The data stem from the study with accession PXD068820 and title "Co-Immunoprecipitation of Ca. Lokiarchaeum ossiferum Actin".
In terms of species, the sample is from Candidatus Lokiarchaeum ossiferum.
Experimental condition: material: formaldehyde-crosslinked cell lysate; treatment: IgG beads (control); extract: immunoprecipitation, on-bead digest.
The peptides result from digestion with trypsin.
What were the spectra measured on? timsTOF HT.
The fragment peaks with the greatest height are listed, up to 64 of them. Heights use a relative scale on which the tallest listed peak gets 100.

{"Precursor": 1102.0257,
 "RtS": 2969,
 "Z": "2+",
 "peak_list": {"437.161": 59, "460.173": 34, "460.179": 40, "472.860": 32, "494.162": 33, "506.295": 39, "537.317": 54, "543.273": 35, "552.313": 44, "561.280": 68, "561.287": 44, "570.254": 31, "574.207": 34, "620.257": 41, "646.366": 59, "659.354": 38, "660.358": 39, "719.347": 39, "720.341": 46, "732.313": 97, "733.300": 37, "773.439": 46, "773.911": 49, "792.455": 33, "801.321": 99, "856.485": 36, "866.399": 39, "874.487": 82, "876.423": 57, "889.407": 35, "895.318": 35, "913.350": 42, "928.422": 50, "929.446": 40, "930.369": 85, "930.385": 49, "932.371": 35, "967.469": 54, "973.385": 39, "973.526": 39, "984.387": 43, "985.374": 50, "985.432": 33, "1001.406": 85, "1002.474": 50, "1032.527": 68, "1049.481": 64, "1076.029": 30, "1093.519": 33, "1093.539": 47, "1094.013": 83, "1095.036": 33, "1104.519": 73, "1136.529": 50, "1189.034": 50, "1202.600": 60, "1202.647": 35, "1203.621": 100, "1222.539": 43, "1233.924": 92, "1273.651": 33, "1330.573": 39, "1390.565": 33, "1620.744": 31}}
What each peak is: 561.287: y(5)+ | 719.347: y(7)+ +GT | 1202.647: y(12)+ | 1273.651: y(13)+ +A | 460.173: b(4)+ | 574.207: b(5)+ +N | 930.385: b(8)+ +NIE | 1001.406: b(9)+ +A | 543.273: y(5)-H2O+ | 913.350: b(8)-NH3+ | 984.387: b(9)-NH3+ | 1093.519: precursor-NH3++ | 1094.013: precursor-NH3++ iso1
Proposed sequence: (+43.01)-SAEENNIEAPTSVVGTIDGEK (prob. 35%)
Observed mass: 2202.037 Da